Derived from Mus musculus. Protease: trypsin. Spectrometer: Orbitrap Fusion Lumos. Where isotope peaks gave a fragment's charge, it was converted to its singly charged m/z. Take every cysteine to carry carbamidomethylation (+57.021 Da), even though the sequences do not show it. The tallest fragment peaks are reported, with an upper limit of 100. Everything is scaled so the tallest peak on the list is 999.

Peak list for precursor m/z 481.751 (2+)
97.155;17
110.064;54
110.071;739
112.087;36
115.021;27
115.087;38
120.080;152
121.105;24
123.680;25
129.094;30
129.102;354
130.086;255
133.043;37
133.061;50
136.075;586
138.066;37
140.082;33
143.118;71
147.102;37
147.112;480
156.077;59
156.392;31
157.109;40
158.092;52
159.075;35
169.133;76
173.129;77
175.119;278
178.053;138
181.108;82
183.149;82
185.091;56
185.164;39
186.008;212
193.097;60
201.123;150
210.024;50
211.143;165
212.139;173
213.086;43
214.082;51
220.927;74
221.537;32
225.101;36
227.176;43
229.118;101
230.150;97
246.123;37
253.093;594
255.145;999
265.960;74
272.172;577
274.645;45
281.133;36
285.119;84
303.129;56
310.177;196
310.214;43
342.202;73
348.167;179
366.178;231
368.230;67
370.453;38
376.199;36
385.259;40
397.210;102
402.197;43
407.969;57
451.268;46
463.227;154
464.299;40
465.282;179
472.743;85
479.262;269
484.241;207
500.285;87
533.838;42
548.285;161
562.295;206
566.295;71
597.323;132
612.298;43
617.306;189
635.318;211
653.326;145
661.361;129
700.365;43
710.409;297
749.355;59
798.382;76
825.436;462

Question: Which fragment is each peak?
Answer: Imm-H 110.071, b2 253.093, Imm-Y 136.075, y1 147.112, y7 825.436, y1-H2O 129.102, y6 710.409, b4 479.262, y1-NH3 130.086, b3 366.178, b6-H2O 635.318, y4 484.241, y2 310.177, b3-H2O 348.167, b5-H2O 548.285, int. LS 201.123, b6 653.326, y5 597.323, y3 397.210, int. DL 229.118, precursor-H2O^2 472.743, int. LS-CO 173.129, b7-H2O 798.382, int. DLL 342.202, b5 566.295, a4 451.268, b5-H2O^2 274.645, int. LL 227.176, a2 225.101

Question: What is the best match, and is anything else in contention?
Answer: HDLLSSYK (0.99)

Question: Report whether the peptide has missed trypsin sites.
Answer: None were missed.

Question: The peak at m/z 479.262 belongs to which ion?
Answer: m/z 479.262 = b4; the first 4 residues (HDLL), charge 1+.

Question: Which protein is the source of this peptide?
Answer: URB2 ribosome biogenesis 2 homolog (S. cerevisiae) (Urb2, E9Q7L1), residues 248 to 255.

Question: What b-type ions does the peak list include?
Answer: b2, b3, b4, b5 and b6.